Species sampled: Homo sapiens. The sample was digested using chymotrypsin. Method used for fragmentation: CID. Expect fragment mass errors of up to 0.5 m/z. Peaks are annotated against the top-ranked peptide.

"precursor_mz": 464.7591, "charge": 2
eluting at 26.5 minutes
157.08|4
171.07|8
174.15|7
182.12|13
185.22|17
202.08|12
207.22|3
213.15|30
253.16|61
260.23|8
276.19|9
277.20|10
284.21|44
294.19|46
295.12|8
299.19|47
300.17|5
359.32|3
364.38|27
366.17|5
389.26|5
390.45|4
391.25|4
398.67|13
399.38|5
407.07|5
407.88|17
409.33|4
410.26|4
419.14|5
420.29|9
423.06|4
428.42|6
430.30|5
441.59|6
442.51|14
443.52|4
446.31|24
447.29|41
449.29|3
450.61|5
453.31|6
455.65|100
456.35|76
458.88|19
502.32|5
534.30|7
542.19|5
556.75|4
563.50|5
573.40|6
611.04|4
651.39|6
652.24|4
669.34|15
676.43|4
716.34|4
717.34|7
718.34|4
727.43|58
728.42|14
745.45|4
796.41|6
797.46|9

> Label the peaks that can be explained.
260.23 (y2 +KL); 389.26 (y3 +E); 502.32 (y4 +L); 727.43 (y6 +PQ); 364.38 (y6^2+); 407.88 (y7^2+ +S); 202.08 (b2 +NS); 299.19 (b3 +P); 669.34 (b6 +QLE); 797.46 (b7 +K); 796.41 (y7-18); 185.22 (b2-17); 410.26 (b4-17); 651.39 (b6-18); 174.15 (a2); 455.65 (prec-18^2+); 728.42 (y6 isotope)

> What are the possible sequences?
1. NSPQLEKL, 99%

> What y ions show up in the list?
y2, y3, y4, y6 and y7.

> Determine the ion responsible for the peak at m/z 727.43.
Peak at m/z 727.43, assigned y6: the last 6 residues (PQLEKL), charge 1+.

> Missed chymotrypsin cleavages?
1, located after L5.